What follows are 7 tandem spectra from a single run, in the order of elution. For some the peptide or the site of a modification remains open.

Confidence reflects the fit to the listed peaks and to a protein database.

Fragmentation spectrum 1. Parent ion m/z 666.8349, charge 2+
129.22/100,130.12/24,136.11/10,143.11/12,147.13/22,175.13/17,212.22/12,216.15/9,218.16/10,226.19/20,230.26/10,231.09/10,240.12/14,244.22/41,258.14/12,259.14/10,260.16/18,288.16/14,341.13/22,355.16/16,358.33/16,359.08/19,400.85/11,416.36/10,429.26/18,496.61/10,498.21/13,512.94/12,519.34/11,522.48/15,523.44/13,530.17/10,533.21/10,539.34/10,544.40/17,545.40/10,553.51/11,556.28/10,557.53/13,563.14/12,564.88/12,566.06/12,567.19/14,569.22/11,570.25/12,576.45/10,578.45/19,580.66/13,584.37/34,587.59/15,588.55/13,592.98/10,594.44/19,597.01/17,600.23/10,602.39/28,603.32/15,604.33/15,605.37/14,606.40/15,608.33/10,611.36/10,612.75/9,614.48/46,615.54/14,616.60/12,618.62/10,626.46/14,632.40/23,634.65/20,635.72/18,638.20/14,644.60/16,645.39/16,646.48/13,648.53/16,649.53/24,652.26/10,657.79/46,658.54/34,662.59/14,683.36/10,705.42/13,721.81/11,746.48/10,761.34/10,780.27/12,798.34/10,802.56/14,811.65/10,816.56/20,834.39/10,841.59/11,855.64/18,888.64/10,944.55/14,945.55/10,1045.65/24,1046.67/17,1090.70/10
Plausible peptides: {"(+57.02)-TETKDETLNPK": "65%", "TE(+57.02)TKDETLNPK": "5%"}
Fragment assignments under the best match: 129.22: y1-H2O | 147.13: y1 | 226.19: y2-H2O | 244.22: y2 | 260.16: a2 | 288.16: b2 | 358.33: y3 | 632.40: b5 | 657.79: parent-H2O^2+ | 761.34: b6 | 816.56: y7 | 944.55: y8 | 945.55: y8 M+1 | 1045.65: y9 | 1046.67: y9 M+1

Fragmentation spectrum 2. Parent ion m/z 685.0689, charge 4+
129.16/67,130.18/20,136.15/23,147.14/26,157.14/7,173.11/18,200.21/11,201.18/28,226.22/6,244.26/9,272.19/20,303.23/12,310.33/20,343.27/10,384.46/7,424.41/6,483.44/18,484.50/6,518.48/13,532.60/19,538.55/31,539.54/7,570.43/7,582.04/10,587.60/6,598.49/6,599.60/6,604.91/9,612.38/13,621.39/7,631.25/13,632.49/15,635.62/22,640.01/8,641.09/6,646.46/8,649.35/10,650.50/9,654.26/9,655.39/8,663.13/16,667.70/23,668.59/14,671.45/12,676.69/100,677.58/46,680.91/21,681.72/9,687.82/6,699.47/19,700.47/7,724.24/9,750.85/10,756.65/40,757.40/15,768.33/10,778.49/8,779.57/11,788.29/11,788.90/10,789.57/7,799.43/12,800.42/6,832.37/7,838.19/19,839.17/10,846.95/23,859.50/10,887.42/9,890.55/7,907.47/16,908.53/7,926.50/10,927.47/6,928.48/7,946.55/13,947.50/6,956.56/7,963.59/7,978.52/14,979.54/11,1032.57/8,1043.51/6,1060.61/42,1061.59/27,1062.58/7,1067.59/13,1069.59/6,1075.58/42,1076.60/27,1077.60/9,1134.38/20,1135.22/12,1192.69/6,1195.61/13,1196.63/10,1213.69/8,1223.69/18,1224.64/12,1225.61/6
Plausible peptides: {"AEAAKPDENHVEENKPAEESQSAEK": "99%"}
Precursor error: -0.4 ppm | Matched intensity: 37% | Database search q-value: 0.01 | From protein: Failed axon connections protein (A0A913XQ18) | Specificity: one end was not made by the enzyme
Fragment assignments: 129.16: y1-H2O | 147.14: y1 | 173.11: a2 | 201.18: b2 | 244.26: a3 | 272.19: b3 | 343.27: b4 | 532.60: b10^2+ | 538.55: y10^2+ | 582.04: b11^2+ | 604.91: y16^3+ | 646.46: b12^2+ | 649.35: y6 | 654.26: b18^3+ | 680.91: parent-H2O^4+ | 724.24: y13^2+ or y19^3+ | 756.65: y20^3+ | 778.49: y7 | 788.29: y14^2+ | 799.43: y21^3+ | 838.19: y15^2+ | 907.47: y8 | 926.50: b9 | 927.47: b9 M+1 | 963.59: y17^2+ | 978.52: y9 | 979.54: y9 M+1 | 1075.58: y10 | 1076.60: y10 M+1 | 1134.38: y20^2+

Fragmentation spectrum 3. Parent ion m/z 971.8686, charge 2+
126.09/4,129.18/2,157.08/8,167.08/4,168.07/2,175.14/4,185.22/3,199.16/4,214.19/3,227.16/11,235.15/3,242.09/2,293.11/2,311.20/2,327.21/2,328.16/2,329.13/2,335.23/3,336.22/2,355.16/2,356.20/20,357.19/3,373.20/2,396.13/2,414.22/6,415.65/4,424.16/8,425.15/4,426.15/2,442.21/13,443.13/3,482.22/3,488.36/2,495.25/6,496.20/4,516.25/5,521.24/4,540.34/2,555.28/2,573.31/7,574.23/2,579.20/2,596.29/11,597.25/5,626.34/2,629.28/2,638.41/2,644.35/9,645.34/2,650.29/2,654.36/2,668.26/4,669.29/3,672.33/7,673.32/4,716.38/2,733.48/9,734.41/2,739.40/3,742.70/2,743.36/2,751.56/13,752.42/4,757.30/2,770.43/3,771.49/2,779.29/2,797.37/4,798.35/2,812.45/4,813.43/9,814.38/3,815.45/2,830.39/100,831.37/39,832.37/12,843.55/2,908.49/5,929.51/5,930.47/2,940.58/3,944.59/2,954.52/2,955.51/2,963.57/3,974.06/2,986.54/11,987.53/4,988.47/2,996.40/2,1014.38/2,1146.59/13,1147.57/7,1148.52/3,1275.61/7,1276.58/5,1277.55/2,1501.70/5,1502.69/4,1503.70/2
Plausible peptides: {"C(+39.99)GGPSPEEC(+57.02)GVPHTC(+57.02)C(+57.02)R": "70%"}
Fragment assignments: 157.08: y1-H2O | 175.14: y1 | 335.23: y2 | 355.16: b4 | 414.22: a5 | 424.16: b5-H2O | 442.21: b5 | 443.13: b5 M+1 | 495.25: y3 | 521.24: b6-H2O | 596.29: y4 | 597.25: y4 M+1 | 650.29: b7-H2O | 668.26: b7 | 733.48: y5 | 734.41: y5 M+1 | 751.56: y12^2+ | 779.29: b8-H2O | 797.37: b8 | 798.35: b8 M+1 | 812.45: y6-H2O | 813.43: y6-NH3 | 814.38: y6-NH3 M+1 | 830.39: y6 | 831.37: y6 M+1 | 843.55: y14^2+ | 929.51: y7 | 930.47: y7 M+1 | 986.54: y8 | 987.53: y8 M+1 | 996.40: b10-H2O | 1014.38: b10 | 1146.59: y9 | 1147.57: y9 M+1 | 1275.61: y10 | 1276.58: y10 M+1 | 1501.70: y12 | 1502.69: y12 M+1

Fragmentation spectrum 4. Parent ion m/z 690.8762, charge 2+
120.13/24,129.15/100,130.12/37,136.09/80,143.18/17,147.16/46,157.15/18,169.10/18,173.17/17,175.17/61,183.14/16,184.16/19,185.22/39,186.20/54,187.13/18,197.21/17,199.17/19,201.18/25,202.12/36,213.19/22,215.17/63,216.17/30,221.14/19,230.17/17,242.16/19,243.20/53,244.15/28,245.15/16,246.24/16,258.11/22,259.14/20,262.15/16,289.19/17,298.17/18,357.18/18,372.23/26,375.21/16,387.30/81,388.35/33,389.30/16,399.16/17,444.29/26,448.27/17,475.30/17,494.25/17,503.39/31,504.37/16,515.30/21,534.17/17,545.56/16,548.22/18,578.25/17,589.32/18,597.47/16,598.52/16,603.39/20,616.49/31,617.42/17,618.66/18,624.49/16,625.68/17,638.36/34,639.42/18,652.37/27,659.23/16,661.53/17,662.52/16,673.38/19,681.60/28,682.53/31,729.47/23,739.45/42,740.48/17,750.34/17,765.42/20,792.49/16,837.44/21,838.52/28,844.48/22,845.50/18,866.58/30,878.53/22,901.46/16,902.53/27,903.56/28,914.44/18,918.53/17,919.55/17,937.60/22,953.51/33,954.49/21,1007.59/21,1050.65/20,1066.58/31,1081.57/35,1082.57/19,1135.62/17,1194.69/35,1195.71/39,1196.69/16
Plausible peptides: {"(+57.02)-SGLEAHIIEQVK": "85%"}
Precursor error: -2.2 ppm | Matched intensity: 21% | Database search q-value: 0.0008 | From protein: Uncharacterized protein (A0A913YV72)
Fragment assignments: 129.15: y1-H2O | 147.16: y1 | 184.16: b2-H2O | 202.12: b2 | 246.24: y2 | 444.29: b4 | 503.39: y4 | 515.30: b5 | 616.49: y5 | 652.37: b6 | 729.47: y6 | 765.42: b7 | 866.58: y7 | 878.53: b8 | 937.60: y8 | 1007.59: b9 | 1066.58: y9 | 1135.62: b10

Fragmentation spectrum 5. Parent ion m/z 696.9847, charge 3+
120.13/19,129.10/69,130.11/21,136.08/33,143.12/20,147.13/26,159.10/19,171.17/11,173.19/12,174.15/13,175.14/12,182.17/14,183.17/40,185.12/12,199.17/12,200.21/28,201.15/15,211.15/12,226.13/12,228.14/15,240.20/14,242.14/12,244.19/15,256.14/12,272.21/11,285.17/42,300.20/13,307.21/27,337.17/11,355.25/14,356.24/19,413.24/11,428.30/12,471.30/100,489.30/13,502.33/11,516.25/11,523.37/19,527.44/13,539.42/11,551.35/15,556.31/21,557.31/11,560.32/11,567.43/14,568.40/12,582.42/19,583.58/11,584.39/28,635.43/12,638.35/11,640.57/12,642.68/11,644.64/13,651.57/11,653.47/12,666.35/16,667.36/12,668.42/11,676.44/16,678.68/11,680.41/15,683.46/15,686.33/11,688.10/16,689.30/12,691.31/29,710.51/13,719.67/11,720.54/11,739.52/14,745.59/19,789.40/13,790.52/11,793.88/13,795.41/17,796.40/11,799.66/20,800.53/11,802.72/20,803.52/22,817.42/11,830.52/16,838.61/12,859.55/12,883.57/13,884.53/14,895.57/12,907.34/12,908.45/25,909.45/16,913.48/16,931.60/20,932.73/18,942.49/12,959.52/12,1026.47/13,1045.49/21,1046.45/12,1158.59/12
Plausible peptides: {"QVGSLDTTELHLEDEN(+0.98)C(+57.02)K": "95%"}
Precursor error: +0.3 ppm | Matched intensity: 26% | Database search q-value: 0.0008 | From protein: ZP domain-containing protein (A0A913XQT1)
Fragment assignments: 129.10: y1-H2O | 147.13: y1 | 200.21: a2 | 211.15: b2-NH3 | 228.14: b2 | 285.17: b3 | 307.21: y2 | 355.25: b4-NH3 | 551.35: y4 | 666.35: y5 | 745.59: y12^2+ | 795.41: y6 | 796.40: y6 M+1 | 859.55: y14^2+ | 908.45: y7 | 909.45: y7 M+1 | 931.60: y16^2+ or b9 | 1045.49: y8 | 1046.45: y8 M+1 | 1158.59: y9

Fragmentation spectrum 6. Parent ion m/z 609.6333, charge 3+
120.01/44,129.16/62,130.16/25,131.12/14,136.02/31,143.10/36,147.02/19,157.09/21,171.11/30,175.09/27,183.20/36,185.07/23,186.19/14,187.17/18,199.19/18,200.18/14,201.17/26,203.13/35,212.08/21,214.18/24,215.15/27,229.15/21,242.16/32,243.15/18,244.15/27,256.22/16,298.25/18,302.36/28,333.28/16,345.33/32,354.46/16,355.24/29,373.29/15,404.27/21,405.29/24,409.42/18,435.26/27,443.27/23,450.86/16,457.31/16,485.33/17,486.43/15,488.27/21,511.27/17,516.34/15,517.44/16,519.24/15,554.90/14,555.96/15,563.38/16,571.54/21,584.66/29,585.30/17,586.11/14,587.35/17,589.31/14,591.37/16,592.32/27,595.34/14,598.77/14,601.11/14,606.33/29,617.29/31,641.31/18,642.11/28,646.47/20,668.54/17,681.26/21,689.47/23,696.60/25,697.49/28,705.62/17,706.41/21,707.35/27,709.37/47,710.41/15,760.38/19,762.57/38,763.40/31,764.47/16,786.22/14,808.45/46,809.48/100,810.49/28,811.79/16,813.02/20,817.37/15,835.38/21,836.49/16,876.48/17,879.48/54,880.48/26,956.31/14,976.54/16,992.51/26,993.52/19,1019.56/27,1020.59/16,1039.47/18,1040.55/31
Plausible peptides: {"(+57.02)-LGTNYTQLAVNC(+57.02)PYR": "60%"}
Fragment assignments: 136.02: imm(Y) | 143.10: a1 | 171.11: b1 | 175.09: y1 | 435.26: y3 | 443.27: b4 | 589.31: b5-NH3 | 595.34: y4 | 606.33: b5 | 617.29: b11^2+ | 707.35: b6 | 709.37: y5 | 710.41: y5 M+1 | 808.45: y6 | 835.38: b7 | 879.48: y7 | 880.48: y7 M+1 | 992.51: y8 | 993.52: y8 M+1 | 1019.56: b9 | 1020.59: b9 M+1

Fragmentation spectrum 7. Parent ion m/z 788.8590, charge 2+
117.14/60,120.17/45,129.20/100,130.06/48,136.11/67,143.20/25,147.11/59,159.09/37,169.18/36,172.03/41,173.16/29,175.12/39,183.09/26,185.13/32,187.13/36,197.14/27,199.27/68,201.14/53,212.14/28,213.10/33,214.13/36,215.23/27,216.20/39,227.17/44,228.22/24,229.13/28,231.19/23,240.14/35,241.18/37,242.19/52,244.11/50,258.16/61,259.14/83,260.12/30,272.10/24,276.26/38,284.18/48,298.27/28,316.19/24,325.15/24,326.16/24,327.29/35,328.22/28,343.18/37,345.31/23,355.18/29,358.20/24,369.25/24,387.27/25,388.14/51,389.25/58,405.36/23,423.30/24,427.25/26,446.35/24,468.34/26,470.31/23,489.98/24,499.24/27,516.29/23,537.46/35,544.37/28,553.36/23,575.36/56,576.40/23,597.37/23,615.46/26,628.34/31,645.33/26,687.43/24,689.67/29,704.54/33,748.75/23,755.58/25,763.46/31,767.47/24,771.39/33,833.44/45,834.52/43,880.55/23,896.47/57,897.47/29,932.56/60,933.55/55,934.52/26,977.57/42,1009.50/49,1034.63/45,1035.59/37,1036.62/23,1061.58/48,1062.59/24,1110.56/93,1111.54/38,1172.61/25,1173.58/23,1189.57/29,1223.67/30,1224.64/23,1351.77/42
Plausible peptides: {"(+57.02)-SNEQEVEEWLEK": "70%"}
Fragment assignments: 117.14: a1 | 147.11: y1 | 159.09: imm(W) | 231.19: a2 | 259.14: b2 | 276.26: y2 | 388.14: b3 | 389.25: y3 | 499.24: b4-NH3 | 516.29: b4 | 575.36: y4 | 576.40: y4 M+1 | 645.33: b5 | 687.43: y5-NH3 | 704.54: y5 | 833.44: y6 | 932.56: y7 | 1061.58: y8 | 1062.59: y8 M+1 | 1172.61: y9-NH3 | 1173.58: y9-NH3 M+1 | 1189.57: y9

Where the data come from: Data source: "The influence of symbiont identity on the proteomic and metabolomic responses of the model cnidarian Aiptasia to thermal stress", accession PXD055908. The analysed material came from Exaiptasia diaphana. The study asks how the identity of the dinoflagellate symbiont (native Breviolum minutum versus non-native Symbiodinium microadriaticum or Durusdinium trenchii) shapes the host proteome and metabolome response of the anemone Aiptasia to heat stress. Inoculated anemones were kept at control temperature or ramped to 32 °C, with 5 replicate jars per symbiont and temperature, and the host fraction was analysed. Sample details: material: host tissue fraction (symbionts removed). Proteins were cut into peptides with trypsin. Setup: Orbitrap Fusion Lumos, HCD. Fragment masses are of low resolution, good to about 0.5 m/z.